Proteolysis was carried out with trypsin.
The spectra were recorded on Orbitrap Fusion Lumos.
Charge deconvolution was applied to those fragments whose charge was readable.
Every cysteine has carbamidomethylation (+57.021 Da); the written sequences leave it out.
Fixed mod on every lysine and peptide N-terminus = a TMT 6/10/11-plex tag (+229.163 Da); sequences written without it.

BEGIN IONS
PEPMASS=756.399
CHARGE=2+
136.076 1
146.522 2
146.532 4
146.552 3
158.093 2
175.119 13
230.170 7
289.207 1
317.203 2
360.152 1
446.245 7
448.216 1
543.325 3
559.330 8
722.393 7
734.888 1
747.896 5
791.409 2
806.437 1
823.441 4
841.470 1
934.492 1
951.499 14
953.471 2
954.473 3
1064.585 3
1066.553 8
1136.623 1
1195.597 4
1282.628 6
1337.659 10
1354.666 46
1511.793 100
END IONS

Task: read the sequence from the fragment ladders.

For precursor m/z 756.399 and charge 2+: neutral mass 1510.783 Da.

The y series goes from the C-terminus, and its starting value is water plus a proton (19.018):
y1 175.119: +156.101 = R
y(n) 448.216: +273.097 = perhaps C(+57.02) + L/I, or S + W (order unknown)
y(n) 953.471: +505.255 = a gap, not read here
y(n) 1066.553: +113.082 = L/I
y(n) 1195.597: +129.044 = E
From: last y ion; to: whole peptide (MH+); difference: 316.19 = S with the terminal +229.16

b series, N-terminal residue first, counted from a proton (1.007):
b1 317.203: +316.196 = S with the terminal +229.16
b2 446.245: +129.042 = E
b3 559.330: +113.085 = L/I
b4 722.393: +163.063 = Y
b5 823.441: +101.048 = T
b6 951.499: +128.058 = Q
b7 1064.585: +113.086 = L/I

These singly charged ions give only part of the sequence: SELYTQL[273.097]R. Any L could be I.

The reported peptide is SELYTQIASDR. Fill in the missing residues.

273.097 Da is ASD, whose residues add up to 273.096.
Total: 1510.783 Da calculated, 1510.783 Da from the precursor.

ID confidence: 99%
Assigned peaks: 175.119 is y1; 448.216 is y4; 953.471 is y8; 1066.553 is y9; 1195.597 is y10; 317.203 is b1; 446.245 is b2; 559.330 is b3; 722.393 is b4; 823.441 is b5; 951.499 is b6; 1064.585 is b7; 158.093 is y1-NH3; 360.152 is y3-NH3; 289.207 is a1; 1511.793 is precursor; 136.076 is imm(Y); 230.170 is tag ion